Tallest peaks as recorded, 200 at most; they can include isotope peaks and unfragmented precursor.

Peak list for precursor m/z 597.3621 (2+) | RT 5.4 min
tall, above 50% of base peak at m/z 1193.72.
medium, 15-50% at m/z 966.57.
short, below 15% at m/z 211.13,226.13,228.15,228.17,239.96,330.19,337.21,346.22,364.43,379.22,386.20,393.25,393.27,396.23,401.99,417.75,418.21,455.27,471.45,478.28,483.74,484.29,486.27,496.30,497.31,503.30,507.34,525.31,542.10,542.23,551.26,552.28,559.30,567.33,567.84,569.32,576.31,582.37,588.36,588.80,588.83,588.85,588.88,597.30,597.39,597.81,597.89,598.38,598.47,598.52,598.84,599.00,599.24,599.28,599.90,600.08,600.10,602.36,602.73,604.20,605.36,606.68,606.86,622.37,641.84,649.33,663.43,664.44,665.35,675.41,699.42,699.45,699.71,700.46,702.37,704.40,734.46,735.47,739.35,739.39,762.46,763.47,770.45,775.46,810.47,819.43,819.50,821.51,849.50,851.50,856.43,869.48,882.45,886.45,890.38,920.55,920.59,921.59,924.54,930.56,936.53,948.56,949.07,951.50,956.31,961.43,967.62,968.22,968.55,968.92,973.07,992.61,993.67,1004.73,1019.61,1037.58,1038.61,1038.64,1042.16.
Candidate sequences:
- ARPVAPVASVAR - almost certain, 99%
Modified residues: none; Molecular formula: C52H92N18O14; Calculated monoisotopic mass: 1192.7040 Da; Mass error: +4.7 ppm; Explained intensity: 68%; Observed mass: 1192.710 Da
Peak labels: y5 (503.30) | y6 (602.36) | y7 (699.42) | y8 (770.45) | y10 (966.57) | b7^2+ (346.22) | b8 (762.46) | b9 (849.50) | b10 (948.56) | b11 (1019.61) | y5-NH3 (486.27) | y9-H2O (851.50) | b5-NH3 (478.28) | b7-H2O^2+ (337.21) | b10-H2O (930.56) | a8 (734.46) | parent-H2O^2+ (588.36) | parent-NH3^2+ (588.85) | parent (1193.72)

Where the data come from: Proteins were subjected to digestion with trypsin.